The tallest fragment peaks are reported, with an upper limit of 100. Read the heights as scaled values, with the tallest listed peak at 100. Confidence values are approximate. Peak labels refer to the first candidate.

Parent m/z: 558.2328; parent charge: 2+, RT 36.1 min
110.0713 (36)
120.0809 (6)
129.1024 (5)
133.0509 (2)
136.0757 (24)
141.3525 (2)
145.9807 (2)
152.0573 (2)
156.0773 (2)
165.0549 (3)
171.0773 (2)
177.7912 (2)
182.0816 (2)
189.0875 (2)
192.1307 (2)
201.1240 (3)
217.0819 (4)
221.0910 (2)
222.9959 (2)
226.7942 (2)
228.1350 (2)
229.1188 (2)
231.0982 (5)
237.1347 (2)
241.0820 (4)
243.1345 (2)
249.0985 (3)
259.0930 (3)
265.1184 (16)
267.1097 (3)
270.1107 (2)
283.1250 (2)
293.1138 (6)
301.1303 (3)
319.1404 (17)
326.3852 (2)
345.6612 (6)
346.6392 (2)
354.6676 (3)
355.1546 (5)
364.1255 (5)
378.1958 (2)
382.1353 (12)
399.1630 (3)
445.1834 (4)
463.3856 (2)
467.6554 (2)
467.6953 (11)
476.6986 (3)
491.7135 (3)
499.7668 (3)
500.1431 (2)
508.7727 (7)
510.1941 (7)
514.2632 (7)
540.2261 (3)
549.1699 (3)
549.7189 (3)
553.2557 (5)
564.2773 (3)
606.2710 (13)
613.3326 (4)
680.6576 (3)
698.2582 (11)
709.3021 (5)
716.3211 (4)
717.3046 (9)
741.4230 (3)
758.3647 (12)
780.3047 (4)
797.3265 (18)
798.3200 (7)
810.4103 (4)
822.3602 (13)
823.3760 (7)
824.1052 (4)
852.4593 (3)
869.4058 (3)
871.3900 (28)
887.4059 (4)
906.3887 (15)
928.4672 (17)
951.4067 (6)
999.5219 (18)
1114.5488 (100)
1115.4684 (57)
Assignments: y1 +Y at 182.0816, y2 +H at 319.1404, y5 +GMV at 606.2710, y7 +HQ at 871.3900, b3 +DEH at 382.1353, b4 +Q at 510.1941, b6 +GM at 698.2582, b7 +V at 797.3265, b7(2+) at 399.1630, b8(2+) +H at 467.6953, y2-18 at 301.1303, y6-17 at 717.3046, y8-18(2+) at 491.7135, b3-18 at 364.1255, b7-17 at 780.3047, a2 at 217.0819, parent-17(2+) at 549.7189, immonium H at 110.0713, immonium Y at 136.0757
Hits:
1. DEHQGMVHY (confidence 99%)
Modified residues: none | Formula: C47H66N14O16S | Calculated mass: 1114.4502 Da | Matched intensity: 32% | Cleavages seen: 6 of 8 | Stretches of unproven order: D1-E2, G5-M6

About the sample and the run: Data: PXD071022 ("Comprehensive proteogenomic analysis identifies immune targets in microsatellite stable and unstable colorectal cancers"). Taxonomy: Homo sapiens. Measurement was carried out with no protease digestion. Acquisition was done on Orbitrap Ascend.